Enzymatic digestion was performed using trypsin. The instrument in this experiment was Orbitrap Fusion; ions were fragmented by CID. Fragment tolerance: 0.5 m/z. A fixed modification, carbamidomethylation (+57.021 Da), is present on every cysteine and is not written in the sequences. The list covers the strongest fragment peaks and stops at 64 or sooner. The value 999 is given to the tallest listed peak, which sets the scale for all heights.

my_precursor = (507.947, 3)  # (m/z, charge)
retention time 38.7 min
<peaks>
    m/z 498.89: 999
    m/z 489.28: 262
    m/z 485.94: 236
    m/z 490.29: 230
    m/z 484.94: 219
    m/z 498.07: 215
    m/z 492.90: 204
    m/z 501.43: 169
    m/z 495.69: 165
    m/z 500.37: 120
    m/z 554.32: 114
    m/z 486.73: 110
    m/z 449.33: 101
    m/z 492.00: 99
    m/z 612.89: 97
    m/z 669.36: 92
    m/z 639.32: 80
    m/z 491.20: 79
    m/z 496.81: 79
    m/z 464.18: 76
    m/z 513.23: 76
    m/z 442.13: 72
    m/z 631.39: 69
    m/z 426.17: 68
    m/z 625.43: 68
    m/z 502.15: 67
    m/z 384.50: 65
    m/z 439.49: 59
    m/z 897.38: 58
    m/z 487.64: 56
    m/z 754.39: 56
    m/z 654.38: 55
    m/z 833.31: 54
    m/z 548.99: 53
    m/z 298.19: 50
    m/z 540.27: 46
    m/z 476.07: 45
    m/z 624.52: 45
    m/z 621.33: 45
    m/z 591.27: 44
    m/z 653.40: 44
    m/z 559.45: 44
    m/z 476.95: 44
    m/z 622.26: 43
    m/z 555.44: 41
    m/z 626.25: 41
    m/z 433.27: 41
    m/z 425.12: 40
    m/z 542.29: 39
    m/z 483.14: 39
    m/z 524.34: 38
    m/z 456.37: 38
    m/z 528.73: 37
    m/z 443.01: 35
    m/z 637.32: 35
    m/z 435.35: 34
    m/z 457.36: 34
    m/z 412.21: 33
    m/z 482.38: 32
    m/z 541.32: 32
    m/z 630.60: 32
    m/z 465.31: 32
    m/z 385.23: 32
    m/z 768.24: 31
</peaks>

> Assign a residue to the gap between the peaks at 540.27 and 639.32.
Gap: 99.05 | Match: valine (V) | Residue mass: 99.07

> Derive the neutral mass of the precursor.
That works out to 1520.819 Da: (m/z − 1.00728) × 3.

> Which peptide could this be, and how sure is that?
LAVQQVEEAQQLR[Label:13C(6)15N(4)] (0.99)

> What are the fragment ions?
298.19 y2; 412.21 b4; 426.17 y3; 449.33 b8(2+); 484.94 b9(2+); 492.00 y8(2+); 540.27 b5; 554.32 y4; 555.44 y4+i; 612.89 b11(2+); 625.43 y5; 639.32 b6; 669.36 y11(2+) or b12(2+); 754.39 y6; 897.38 b8

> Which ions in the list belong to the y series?
y2, y3, y4, y5, y6 and y8.

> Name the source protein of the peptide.
Golgi integral membrane protein 4 (GOLIM4, O00461), residues 416 to 428.